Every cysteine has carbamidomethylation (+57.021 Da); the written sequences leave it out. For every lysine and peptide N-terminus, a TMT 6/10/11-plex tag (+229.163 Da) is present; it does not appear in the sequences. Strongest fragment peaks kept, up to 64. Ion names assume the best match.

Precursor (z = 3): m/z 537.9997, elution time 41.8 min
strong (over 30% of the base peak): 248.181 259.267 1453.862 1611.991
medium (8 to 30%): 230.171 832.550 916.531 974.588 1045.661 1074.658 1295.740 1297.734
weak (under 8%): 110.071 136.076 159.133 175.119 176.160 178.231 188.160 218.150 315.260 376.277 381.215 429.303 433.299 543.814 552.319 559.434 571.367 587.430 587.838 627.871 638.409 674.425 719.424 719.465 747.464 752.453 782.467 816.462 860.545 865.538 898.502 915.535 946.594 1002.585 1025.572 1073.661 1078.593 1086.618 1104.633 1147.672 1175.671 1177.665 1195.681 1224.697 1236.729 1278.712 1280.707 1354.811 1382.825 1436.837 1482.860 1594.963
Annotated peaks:
136.076: imm. Y
230.171: cleaved tag
376.277: y1
559.434: a1
587.430: b1
638.409: y3
719.465: a2
747.464: b2
752.453: y4
832.550: a3
860.545: b3
865.538: y5
946.594: a4
974.588: b4
1025.572: y6
1045.661: a5
1073.661: b5
1236.729: b6
1611.991: precursor
Sequences that fit:
1) KCLNVYK, 0.99
PTMs: only the fixed ones; Formula: C65[13C]12H129N14[15N]3O17S; Error: -0.9 ppm; Bonds covered: 6 of 6; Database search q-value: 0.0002; Source protein: Sporulation-specific protease YabG (yabG, P37548); Taxon: Bacillus subtilis; Order not shown by the fragments: none

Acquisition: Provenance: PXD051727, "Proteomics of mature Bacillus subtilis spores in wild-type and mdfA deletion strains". The sample comes from Bacillus subtilis PY79. Sample conditions: strain: PY79; material: mature spores; extract: high pH reversed-phase peptide fraction; fraction: 8. Proteins were proteolysed with trypsin. MS used: Orbitrap Fusion.